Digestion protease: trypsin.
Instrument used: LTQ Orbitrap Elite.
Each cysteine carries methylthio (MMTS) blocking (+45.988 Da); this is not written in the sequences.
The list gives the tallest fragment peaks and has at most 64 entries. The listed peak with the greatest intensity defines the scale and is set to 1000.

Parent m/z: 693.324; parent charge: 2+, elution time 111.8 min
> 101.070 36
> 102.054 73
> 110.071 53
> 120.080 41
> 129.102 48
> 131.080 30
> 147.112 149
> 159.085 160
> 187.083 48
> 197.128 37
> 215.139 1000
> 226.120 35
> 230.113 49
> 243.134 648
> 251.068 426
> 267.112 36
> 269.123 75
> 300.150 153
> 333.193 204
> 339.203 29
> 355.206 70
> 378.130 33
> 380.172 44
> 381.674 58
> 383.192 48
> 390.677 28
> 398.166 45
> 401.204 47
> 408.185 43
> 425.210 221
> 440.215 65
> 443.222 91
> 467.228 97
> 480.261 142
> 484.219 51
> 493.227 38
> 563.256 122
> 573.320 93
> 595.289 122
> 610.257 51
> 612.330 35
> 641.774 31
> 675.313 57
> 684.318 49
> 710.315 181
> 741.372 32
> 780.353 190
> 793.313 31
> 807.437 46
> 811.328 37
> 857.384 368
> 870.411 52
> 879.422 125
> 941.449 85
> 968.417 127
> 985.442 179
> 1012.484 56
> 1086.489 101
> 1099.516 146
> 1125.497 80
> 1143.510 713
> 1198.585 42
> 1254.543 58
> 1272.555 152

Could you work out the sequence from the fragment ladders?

The precursor sits at m/z 693.324 with charge 2+, so the neutral mass is 1384.633 Da.

y ions in order from the C-terminus, measured from water plus a proton (19.018):
y1 147.112: +128.094 = K
y2 333.193: +186.081 = W
y3 480.261: +147.068 = F
y4 595.289: +115.028 = D
y5 710.315: +115.026 = D
y6 857.384: +147.069 = F
y7 985.442: +128.058 = Q
y8 1086.489: +101.047 = T
y9 1143.510: +57.021 = G
y10 1272.555: +129.045 = E
Interval from the last y ion to the full peptide (MH+): 113.09 = L/I

b series, N-terminal end first, starting from the mass of a proton (1.007):
b2 243.134: +242.127 = a gap that fits E + L/I, or K + N (order open)
b4 401.204: +158.070 = a gap that fits A + S, or G + T (order open)

The matched peptide reads LEGTQFDDFWK and has a calculated mass of 1384.630 Da. Note that the steps do not separate L from I.

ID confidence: 99%
Peak labels:
215.139,a(2)
1143.510,y(9)
243.134,b(2)
857.384,y(6)
333.193,y(2)
710.315,y(5)
985.442,y(7)
1272.555,y(10)
147.112,y(1)
480.261,y(3)
968.417,y(7)-NH3
563.256,y(9)-H2O 2+
595.289,y(4)
1086.489,y(8)
1125.497,y(9)-H2O
102.054,imm. E
1254.543,y(10)-H2O
484.219,y(7)-H2O 2+
684.318,precursor-H2O 2+
230.113,internal-TQ
383.192,b(4)-H2O
129.102,y(1)-H2O
401.204,b(4)
120.080,imm. F
493.227,y(7) 2+
101.070,imm. Q
378.130,internal-FDD